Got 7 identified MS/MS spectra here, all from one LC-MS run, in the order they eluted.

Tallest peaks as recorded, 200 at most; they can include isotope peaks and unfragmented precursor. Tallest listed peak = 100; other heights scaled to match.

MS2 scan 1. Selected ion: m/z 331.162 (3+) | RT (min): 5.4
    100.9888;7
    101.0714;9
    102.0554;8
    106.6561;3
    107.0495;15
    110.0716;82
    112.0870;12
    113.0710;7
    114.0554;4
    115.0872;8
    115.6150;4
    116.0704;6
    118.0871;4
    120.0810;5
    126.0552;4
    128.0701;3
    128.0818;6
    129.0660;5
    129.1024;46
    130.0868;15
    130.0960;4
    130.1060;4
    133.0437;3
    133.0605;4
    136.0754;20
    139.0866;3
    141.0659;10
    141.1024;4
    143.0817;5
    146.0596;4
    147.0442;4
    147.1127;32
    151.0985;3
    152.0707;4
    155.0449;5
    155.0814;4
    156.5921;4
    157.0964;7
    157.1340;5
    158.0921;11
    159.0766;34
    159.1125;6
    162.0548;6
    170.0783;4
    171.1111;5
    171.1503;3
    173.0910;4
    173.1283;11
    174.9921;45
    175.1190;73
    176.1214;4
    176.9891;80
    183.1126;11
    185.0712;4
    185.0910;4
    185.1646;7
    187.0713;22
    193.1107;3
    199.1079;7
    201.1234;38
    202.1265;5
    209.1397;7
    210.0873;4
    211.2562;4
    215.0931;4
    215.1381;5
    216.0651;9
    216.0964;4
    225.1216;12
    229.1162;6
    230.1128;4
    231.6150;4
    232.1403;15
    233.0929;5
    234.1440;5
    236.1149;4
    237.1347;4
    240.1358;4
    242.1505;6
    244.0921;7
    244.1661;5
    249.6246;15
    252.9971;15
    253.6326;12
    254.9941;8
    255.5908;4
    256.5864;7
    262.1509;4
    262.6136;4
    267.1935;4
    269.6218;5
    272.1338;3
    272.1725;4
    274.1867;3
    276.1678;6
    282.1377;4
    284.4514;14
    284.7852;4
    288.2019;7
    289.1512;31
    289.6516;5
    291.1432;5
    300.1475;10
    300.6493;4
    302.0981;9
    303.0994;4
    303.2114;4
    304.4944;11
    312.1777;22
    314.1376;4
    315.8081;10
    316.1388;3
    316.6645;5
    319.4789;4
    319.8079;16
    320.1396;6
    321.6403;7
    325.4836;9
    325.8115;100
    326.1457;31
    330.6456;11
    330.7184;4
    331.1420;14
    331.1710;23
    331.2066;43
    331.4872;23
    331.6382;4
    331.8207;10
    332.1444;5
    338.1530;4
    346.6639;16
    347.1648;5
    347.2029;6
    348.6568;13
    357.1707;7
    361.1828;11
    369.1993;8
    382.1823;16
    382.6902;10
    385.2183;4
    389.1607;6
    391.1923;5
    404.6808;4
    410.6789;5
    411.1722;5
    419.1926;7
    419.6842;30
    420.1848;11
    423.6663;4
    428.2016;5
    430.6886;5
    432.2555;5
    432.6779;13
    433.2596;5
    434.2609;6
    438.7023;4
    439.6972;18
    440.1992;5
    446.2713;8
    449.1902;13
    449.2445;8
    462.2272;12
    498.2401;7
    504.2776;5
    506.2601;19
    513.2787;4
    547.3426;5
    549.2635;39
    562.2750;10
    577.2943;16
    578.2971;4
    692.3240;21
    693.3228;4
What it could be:
  LDADAGHHR | 99%
Assigned peaks: {"110.0716": "H immonium", "112.0870": "R-NH3 immonium", "156.5921": "y2²⁺", "158.0921": "y1-NH3", "175.1190": "y1", "176.1214": "y1 13C", "201.1234": "a2", "202.1265": "a2 13C", "225.1216": "y3²⁺", "229.1162": "b2", "244.0921": "internal-DAG", "253.6326": "y4²⁺", "289.1512": "y5²⁺", "289.6516": "y5²⁺ 13C", "302.0981": "internal-DAD", "303.0994": "internal-DAD 13C", "312.1777": "y2", "325.4836": "precursor-NH3³⁺", "332.1444": "internal-GHH", "338.1530": "y6-NH3²⁺", "346.6639": "y6²⁺", "347.1648": "y6²⁺ 13C", "382.1823": "y7²⁺", "430.6886": "y8-H2O²⁺", "439.6972": "y8²⁺", "440.1992": "y8²⁺ 13C", "506.2601": "y4", "577.2943": "y5", "578.2971": "y5 13C", "692.3240": "y6", "693.3228": "y6 13C"}

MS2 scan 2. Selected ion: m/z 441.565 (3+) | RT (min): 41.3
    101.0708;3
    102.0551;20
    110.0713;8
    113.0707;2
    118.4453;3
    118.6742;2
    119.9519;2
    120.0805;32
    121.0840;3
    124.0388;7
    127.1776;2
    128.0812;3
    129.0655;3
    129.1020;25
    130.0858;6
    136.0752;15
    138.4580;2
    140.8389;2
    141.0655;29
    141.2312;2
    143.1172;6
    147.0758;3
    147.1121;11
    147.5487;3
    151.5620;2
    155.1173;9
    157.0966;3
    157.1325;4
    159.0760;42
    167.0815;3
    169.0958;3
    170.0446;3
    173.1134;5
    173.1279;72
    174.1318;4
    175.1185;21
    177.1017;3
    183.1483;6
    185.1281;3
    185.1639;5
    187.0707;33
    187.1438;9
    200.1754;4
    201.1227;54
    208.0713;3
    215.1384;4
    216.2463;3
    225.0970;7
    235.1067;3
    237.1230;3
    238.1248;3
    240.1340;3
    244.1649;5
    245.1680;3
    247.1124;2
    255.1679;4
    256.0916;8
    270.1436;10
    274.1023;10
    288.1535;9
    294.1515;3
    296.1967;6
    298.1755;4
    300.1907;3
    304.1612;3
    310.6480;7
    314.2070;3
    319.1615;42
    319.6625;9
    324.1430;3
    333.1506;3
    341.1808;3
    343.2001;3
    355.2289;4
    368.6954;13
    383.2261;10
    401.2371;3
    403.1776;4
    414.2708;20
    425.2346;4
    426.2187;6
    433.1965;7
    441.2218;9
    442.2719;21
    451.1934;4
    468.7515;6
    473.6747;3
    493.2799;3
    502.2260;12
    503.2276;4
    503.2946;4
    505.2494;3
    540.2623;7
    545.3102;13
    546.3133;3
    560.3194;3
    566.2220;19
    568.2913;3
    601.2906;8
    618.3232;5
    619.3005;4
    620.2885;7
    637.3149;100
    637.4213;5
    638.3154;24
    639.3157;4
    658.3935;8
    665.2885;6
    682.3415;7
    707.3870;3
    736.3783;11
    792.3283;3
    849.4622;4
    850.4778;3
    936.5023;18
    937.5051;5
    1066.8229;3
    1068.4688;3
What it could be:
  GESISLVPNHNR | 99%
Assigned peaks: {"102.0551": "E immonium", "110.0713": "H immonium", "159.0760": "a2", "175.1185": "y1", "187.0707": "b2", "256.0916": "b3-H2O", "270.1436": "internal-SIS-H2O", "274.1023": "b3", "288.1535": "internal-SIS", "296.1967": "internal-ISL-H2O", "300.1907": "internal-SLV", "310.6480": "y5-NH3²⁺", "314.2070": "internal-ISL", "319.1615": "y5²⁺", "319.6625": "y5²⁺ 13C", "368.6954": "y6²⁺", "401.2371": "internal-SISL", "425.2346": "y7²⁺", "426.2187": "y3", "468.7515": "y8²⁺", "540.2623": "y4", "620.2885": "y5-NH3", "637.3149": "y5", "638.3154": "y5 13C", "639.3157": "y5 13C2", "736.3783": "y6", "849.4622": "y7", "936.5023": "y8", "937.5051": "y8 13C"}

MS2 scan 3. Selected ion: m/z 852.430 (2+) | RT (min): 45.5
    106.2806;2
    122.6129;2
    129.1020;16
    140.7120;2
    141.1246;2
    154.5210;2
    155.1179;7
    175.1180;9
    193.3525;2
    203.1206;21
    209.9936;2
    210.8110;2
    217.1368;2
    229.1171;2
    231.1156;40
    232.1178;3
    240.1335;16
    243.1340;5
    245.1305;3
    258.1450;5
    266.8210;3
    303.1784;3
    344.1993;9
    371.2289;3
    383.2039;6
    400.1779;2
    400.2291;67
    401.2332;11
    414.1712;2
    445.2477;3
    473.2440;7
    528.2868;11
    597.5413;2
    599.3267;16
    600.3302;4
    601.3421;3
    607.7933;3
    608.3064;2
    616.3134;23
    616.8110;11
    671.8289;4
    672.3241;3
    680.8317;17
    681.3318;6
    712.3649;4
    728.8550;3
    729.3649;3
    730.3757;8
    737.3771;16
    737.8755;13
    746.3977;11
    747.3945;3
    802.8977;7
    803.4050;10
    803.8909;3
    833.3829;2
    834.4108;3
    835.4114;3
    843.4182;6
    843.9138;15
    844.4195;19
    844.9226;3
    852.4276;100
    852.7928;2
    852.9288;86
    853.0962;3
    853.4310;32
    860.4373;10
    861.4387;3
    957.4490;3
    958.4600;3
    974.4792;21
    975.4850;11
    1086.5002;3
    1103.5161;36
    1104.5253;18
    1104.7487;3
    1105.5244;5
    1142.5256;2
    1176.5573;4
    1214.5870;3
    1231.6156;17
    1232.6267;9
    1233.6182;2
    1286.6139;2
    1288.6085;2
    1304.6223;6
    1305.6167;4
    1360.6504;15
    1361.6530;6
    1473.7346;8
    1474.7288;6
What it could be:
  VMIEKENNFAQPGAR | 99%
Assigned peaks: {"175.1180": "y1", "203.1206": "a2", "217.1368": "internal-MI-CO", "231.1156": "b2", "232.1178": "b2 13C", "240.1335": "internal-EK-H2O", "243.1340": "internal-IE", "245.1305": "internal-MI", "258.1450": "internal-EK", "303.1784": "y3", "344.1993": "b3", "371.2289": "internal-IEK", "383.2039": "y4-NH3", "400.2291": "y4", "401.2332": "y4 13C", "445.2477": "a4", "473.2440": "b4", "528.2868": "y5", "599.3267": "y6", "600.3302": "y6 13C", "601.3421": "b5", "607.7933": "y11-NH3²⁺", "616.3134": "y11²⁺", "616.8110": "y11²⁺ 13C", "671.8289": "y12-H2O²⁺", "680.8317": "y12²⁺", "681.3318": "y12²⁺ 13C", "712.3649": "b6-H2O", "728.8550": "y13-NH3²⁺", "729.3649": "y7-NH3", "730.3757": "b6", "737.3771": "y13²⁺", "737.8755": "y13²⁺ 13C", "746.3977": "y7", "747.3945": "y7 13C", "802.8977": "y14²⁺", "803.4050": "y14²⁺ 13C", "843.4182": "precursor-H2O²⁺", "843.9138": "precursor-NH3²⁺", "844.4195": "b7", "852.4276": "precursor²⁺", "852.9288": "precursor²⁺ 13C", "853.4310": "precursor²⁺ 13C2", "860.4373": "y8", "861.4387": "y8 13C", "957.4490": "y9-NH3", "958.4600": "y9-NH3 13C", "974.4792": "y9", "975.4850": "y9 13C", "1086.5002": "y10-NH3", "1103.5161": "y10", "1104.5253": "y10 13C", "1105.5244": "y10 13C2", "1176.5573": "b10", "1214.5870": "y11-NH3", "1231.6156": "y11", "1232.6267": "y11 13C", "1286.6139": "b11-H2O", "1304.6223": "b11", "1305.6167": "b11 13C", "1360.6504": "y12", "1361.6530": "y12 13C", "1473.7346": "y13", "1474.7288": "y13 13C"}

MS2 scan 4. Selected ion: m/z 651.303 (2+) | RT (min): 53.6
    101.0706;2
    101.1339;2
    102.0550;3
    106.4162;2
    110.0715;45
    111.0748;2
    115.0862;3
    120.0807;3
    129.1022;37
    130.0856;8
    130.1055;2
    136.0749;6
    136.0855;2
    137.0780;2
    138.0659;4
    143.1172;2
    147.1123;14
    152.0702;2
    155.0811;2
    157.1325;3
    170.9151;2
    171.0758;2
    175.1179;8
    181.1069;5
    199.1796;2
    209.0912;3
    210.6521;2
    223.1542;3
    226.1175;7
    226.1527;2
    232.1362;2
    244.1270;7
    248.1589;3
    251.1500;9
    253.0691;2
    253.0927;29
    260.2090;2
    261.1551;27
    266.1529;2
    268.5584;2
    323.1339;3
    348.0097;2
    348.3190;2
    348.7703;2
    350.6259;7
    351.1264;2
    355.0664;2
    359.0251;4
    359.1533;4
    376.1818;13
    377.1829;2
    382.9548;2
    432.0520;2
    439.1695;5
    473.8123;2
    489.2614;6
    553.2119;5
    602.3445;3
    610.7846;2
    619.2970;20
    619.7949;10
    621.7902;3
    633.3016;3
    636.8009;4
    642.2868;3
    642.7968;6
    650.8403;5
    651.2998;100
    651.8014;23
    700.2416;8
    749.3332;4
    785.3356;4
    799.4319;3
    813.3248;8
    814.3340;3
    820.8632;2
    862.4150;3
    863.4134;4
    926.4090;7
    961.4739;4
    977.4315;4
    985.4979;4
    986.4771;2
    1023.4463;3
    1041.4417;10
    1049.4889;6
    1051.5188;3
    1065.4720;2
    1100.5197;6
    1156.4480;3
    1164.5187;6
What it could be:
  HDWNM[+15.9949]LIDNK | 99%
Assigned peaks: {"110.0715": "H immonium", "111.0748": "H immonium 13C", "129.1022": "y1-H2O", "130.0856": "y1-NH3", "130.1055": "y1-H2O 13C", "147.1123": "y1", "244.1270": "y2-NH3", "253.0927": "b2", "261.1551": "y2", "350.6259": "b5²⁺", "351.1264": "b5²⁺ 13C", "359.1533": "y3-NH3", "376.1818": "y3", "377.1829": "y3 13C", "439.1695": "b3", "489.2614": "y4", "553.2119": "b4", "602.3445": "y5", "619.2970": "precursor-CH4SO²⁺", "619.7949": "precursor-CH4SO²⁺ 13C", "642.2868": "precursor-H2O²⁺", "642.7968": "precursor-NH3²⁺", "700.2416": "b5", "749.3332": "b6-CH4SO", "785.3356": "a6", "813.3248": "b6", "814.3340": "b6 13C", "862.4150": "b7-CH4SO", "863.4134": "y7", "926.4090": "b7", "977.4315": "b8-CH4SO", "985.4979": "y8-CH4SO", "1023.4463": "b8-H2O", "1041.4417": "b8", "1049.4889": "y8", "1100.5197": "y9-CH4SO", "1164.5187": "y9"}

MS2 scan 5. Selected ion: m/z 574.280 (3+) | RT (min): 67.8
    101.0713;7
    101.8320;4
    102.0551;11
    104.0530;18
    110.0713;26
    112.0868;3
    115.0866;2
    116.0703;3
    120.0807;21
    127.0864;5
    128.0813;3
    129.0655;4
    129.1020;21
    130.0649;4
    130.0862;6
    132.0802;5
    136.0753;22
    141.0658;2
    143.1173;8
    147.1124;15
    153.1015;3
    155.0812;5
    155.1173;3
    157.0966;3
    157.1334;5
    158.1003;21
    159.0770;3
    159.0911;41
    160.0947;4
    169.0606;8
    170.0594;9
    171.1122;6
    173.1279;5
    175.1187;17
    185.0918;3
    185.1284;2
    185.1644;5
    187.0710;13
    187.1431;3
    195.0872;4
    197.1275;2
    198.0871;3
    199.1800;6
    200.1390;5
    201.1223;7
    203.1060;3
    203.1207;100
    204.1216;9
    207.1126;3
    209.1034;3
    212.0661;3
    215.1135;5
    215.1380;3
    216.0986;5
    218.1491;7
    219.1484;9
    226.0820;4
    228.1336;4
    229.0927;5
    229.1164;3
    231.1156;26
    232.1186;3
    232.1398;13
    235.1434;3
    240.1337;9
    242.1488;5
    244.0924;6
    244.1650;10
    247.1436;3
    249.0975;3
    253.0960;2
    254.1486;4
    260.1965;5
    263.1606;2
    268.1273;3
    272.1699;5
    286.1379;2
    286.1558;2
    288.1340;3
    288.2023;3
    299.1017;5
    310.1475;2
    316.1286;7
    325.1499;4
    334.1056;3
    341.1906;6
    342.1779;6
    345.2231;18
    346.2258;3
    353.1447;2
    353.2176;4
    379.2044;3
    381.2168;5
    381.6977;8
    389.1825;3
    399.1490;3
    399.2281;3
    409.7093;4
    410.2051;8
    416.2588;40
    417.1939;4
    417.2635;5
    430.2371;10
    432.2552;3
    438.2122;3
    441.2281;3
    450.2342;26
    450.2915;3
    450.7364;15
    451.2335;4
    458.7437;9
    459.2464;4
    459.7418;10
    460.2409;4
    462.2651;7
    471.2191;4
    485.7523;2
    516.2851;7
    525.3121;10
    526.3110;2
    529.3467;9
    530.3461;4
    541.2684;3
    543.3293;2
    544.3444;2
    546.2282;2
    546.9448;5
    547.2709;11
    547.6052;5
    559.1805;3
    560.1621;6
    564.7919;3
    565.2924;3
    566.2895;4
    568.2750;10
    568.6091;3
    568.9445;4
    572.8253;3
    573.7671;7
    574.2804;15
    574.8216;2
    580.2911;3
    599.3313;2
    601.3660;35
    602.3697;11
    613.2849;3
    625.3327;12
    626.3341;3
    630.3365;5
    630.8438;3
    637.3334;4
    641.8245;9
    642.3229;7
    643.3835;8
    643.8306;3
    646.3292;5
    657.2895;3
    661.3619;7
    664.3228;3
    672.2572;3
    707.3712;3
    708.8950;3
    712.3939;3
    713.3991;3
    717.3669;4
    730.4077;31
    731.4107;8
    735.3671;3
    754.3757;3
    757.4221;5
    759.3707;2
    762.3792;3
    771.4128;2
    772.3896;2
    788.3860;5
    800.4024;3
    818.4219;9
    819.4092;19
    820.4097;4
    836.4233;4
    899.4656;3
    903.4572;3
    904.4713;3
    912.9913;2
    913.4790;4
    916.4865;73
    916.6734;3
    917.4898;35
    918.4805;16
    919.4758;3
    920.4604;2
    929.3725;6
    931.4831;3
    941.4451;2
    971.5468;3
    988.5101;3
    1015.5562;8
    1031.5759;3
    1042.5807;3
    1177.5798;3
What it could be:
  QDAM[+15.9949]DLIVGHYTVSR | 99%
Assigned peaks: {"101.0713": "a1", "104.0530": "M immonium", "110.0713": "H immonium", "112.0868": "R-NH3 immonium", "136.0753": "Y immonium", "175.1187": "y1", "216.0986": "a2", "226.0820": "b2-H2O", "244.0924": "b2", "334.1056": "internal-DAM[+15.9949]", "381.6977": "y6²⁺", "410.2051": "y7²⁺", "459.7418": "y8²⁺", "460.2409": "y8²⁺ 13C", "462.2651": "y4", "516.2851": "y9²⁺", "559.1805": "b5-H2O", "560.1621": "b5-NH3", "568.2750": "precursor-H2O³⁺", "568.6091": "precursor-H2O³⁺ 13C", "568.9445": "precursor-H2O³⁺ 13C2", "574.2804": "precursor³⁺", "625.3327": "y5", "626.3341": "y5 13C", "630.3365": "y11²⁺", "630.8438": "y11²⁺ 13C", "672.2572": "b6-H2O", "819.4092": "y7", "820.4097": "y7 13C", "918.4805": "y8", "919.4758": "y8 13C", "941.4451": "b9-H2O"}

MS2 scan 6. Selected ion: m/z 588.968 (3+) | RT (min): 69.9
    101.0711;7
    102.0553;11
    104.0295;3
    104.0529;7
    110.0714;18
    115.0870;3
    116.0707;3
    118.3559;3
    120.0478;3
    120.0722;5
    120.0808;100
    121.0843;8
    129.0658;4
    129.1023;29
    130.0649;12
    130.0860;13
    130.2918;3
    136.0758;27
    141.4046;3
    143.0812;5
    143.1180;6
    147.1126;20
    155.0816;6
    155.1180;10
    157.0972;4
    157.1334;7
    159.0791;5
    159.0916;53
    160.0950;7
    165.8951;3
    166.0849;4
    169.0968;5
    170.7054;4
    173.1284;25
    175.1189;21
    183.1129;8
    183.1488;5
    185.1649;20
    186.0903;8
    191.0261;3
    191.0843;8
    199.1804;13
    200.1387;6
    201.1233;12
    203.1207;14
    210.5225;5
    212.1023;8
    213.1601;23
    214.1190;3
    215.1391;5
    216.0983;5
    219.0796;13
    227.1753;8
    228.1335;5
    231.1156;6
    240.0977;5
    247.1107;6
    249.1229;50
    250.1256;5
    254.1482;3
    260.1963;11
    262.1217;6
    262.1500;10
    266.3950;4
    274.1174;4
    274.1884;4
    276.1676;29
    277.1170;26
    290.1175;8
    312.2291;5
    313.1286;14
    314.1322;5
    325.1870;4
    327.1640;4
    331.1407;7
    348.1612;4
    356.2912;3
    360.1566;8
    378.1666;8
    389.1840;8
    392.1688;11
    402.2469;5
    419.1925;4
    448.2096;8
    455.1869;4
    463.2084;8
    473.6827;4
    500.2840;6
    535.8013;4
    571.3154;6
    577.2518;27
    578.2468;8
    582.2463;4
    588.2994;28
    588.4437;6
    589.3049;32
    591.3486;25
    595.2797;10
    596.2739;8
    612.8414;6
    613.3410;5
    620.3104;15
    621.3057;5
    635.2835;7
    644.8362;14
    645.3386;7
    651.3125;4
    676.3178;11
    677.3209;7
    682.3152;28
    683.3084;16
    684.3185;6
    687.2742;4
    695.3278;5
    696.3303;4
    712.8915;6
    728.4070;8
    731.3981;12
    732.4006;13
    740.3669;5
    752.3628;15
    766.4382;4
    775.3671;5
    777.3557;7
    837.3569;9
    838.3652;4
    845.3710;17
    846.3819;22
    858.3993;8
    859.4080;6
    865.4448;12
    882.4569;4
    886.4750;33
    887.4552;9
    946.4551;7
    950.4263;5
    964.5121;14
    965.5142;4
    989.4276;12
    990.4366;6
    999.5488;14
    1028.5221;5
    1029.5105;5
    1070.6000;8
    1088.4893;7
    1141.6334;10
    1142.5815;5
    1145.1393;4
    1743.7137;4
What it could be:
  FETVM[+15.9949]AAIGTHPAYIK | 90%
Assigned peaks: {"102.0553": "E immonium", "104.0529": "M immonium", "110.0714": "H immonium", "120.0808": "F immonium", "121.0843": "F immonium 13C", "129.1023": "y1-H2O", "130.0860": "y1-NH3", "136.0758": "Y immonium", "147.1126": "y1", "249.1229": "a2", "250.1256": "a2 13C", "260.1963": "y2", "277.1170": "b2", "290.1175": "internal-M[+15.9949]AA", "360.1566": "b3-H2O", "378.1666": "b3", "389.1840": "internal-VM[+15.9949]AA", "419.1925": "internal-TVM[+15.9949]A", "500.2840": "y9²⁺", "535.8013": "y10²⁺", "571.3154": "y11²⁺", "591.3486": "y5", "612.8414": "y12-CH4SO²⁺", "613.3410": "y12-CH4SO²⁺ 13C", "644.8362": "y12²⁺", "645.3386": "y12²⁺ 13C", "728.4070": "y6", "886.4750": "y8", "1070.6000": "y10", "1141.6334": "y11"}
Likely interfering peptide: VLVLTNSFQR, 2+, precursor 588.84. Ions: y1 175.1189, b2 213.1601, b3 312.2291, y6 752.3628, y7 865.4448, y8 964.5121

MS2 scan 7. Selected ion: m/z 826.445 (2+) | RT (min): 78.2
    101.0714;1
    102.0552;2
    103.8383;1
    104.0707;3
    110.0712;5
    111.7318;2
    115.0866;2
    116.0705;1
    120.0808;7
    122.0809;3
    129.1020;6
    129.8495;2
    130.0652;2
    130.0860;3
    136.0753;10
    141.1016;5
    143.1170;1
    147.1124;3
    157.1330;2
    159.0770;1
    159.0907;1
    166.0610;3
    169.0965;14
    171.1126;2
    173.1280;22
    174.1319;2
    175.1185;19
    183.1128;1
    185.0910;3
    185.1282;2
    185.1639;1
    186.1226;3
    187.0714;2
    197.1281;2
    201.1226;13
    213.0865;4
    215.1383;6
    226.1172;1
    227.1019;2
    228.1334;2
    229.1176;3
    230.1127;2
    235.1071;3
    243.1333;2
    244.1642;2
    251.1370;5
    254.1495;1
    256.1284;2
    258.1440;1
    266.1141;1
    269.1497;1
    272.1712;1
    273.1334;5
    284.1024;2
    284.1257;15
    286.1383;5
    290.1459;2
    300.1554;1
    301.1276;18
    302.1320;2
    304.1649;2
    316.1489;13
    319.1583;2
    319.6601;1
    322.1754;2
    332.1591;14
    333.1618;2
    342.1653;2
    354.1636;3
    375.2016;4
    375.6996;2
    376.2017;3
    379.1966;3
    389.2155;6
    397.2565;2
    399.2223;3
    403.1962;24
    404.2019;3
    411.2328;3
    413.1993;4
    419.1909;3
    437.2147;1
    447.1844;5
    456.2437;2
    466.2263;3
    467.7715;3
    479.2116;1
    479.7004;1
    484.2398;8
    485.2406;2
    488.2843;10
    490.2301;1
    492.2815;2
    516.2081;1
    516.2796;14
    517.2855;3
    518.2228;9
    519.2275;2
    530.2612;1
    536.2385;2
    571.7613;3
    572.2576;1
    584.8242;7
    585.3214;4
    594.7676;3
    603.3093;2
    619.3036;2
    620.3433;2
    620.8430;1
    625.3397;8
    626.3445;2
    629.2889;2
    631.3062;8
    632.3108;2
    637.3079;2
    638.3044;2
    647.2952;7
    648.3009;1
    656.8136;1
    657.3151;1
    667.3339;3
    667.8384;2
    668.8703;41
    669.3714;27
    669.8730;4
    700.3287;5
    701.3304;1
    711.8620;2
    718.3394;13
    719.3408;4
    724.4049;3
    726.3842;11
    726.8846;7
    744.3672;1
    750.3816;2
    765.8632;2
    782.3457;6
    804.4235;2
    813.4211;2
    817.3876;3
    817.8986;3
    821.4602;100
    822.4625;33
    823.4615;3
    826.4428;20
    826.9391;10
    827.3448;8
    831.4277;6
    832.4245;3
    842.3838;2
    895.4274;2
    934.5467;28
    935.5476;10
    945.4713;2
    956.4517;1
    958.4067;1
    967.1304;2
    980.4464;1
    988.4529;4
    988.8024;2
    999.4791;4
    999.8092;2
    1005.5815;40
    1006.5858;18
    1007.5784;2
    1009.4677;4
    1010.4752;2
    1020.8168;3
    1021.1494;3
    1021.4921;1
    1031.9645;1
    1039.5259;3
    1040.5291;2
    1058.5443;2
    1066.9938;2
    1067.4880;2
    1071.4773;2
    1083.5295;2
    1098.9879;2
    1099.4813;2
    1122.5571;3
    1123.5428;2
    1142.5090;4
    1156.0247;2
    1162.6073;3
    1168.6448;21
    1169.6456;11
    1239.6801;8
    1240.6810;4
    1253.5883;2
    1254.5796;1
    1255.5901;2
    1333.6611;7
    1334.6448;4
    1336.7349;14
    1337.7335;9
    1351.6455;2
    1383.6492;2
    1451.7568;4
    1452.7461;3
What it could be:
  SIDPAYALPVHVVDR | 99%
Assigned peaks: {"110.0712": "H immonium", "136.0753": "Y immonium", "141.1016": "internal-PA-CO", "157.1330": "internal-AL-CO", "169.0965": "internal-PA", "173.1280": "a2", "174.1319": "a2 13C", "175.1185": "y1", "183.1128": "b2-H2O", "185.0910": "internal-DP-CO", "185.1282": "internal-AL", "197.1281": "internal-PV", "201.1226": "b2", "213.0865": "internal-DP", "229.1176": "internal-ID", "235.1071": "internal-AY", "284.1257": "internal-DPA", "290.1459": "y2", "316.1489": "b3", "332.1591": "internal-PAY", "333.1618": "internal-PAY 13C", "389.2155": "y3", "403.1962": "internal-PAYA", "404.2019": "internal-PAYA 13C", "411.2328": "y7²⁺", "413.1993": "b4", "447.1844": "internal-DPAY", "456.2437": "a5", "466.2263": "b5-H2O", "467.7715": "y8²⁺", "484.2398": "b5", "485.2406": "b5 13C", "488.2843": "y4", "516.2796": "internal-PAYAL", "517.2855": "internal-PAYAL 13C", "584.8242": "y10²⁺", "585.3214": "y10²⁺ 13C", "619.3036": "a6", "620.3433": "y11²⁺", "620.8430": "y11²⁺ 13C", "625.3397": "y5", "626.3445": "y5 13C", "629.2889": "b6-H2O", "647.2952": "b6", "648.3009": "b6 13C", "668.8703": "y12²⁺", "669.3714": "y12²⁺ 13C", "669.8730": "y12²⁺ 13C2", "700.3287": "b7-H2O", "701.3304": "b7-H2O 13C", "718.3394": "b7", "719.3408": "b7 13C", "724.4049": "y6", "726.3842": "y13²⁺", "726.8846": "y13²⁺ 13C", "813.4211": "b8-H2O", "821.4602": "y7", "822.4625": "y7 13C", "823.4615": "y7 13C2", "826.4428": "precursor²⁺", "826.9391": "precursor²⁺ 13C", "831.4277": "b8", "832.4245": "b8 13C", "934.5467": "y8", "935.5476": "y8 13C", "1005.5815": "y9", "1006.5858": "y9 13C", "1168.6448": "y10", "1169.6456": "y10 13C", "1239.6801": "y11", "1240.6810": "y11 13C", "1336.7349": "y12", "1337.7335": "y12 13C", "1451.7568": "y13"}

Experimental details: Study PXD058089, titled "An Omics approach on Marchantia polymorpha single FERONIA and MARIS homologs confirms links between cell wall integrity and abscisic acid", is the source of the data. The analysed material came from Marchantia polymorpha. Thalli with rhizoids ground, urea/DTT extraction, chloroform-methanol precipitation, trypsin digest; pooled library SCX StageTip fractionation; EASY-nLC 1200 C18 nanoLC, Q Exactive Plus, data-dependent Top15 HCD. Experimental condition: run type: fraction series; material: thallus with rhizoids; pooled conditions: Tak-1, Tak-2, Mpfer-1, Mpmri-1; extract: strong cation exchange fractionation; fraction: SCX fraction 8. Protein cleavage by trypsin. How were the spectra acquired? On Q Exactive Plus, using HCD.